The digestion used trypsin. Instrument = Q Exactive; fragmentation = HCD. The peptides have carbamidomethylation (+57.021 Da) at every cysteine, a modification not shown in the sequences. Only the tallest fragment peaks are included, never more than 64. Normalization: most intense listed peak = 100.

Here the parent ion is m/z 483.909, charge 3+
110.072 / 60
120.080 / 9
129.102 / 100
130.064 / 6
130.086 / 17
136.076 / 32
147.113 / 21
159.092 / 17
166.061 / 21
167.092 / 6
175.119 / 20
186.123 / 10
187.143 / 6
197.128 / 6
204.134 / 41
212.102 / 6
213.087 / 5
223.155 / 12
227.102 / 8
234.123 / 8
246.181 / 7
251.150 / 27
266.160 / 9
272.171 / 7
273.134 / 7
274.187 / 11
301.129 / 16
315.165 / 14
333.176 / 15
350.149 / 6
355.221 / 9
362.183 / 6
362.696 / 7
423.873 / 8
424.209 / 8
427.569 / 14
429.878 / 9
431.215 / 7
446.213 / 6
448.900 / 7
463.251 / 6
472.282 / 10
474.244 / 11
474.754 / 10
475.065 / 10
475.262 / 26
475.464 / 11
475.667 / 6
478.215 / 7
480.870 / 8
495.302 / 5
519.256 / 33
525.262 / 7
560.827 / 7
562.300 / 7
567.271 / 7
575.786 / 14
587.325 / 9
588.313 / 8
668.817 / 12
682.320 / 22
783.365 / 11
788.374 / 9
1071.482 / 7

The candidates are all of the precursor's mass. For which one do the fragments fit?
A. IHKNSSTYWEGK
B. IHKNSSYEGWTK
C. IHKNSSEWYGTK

The answer is A. The matched b and y ions number 10 for A, 5 for B and 5 for C.

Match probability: 99%
Fragment assignments: immonium H = 110.072 | y1-H2O = 129.102 | y1-NH3 = 130.086 | immonium Y = 136.076 | y1 = 147.113 | immonium W = 159.092 | y3++ = 167.092 | y2-H2O = 186.123 | y2 = 204.134 | a2 = 223.155 | b2 = 251.150 | internal HK = 266.160 | y3-H2O = 315.165 | y3 = 333.176 | internal YW = 350.149 | y11+++ = 446.213 | y4 = 519.256 | y11++ = 668.817 | y5 = 682.320 | y6 = 783.365 | y9 = 1071.482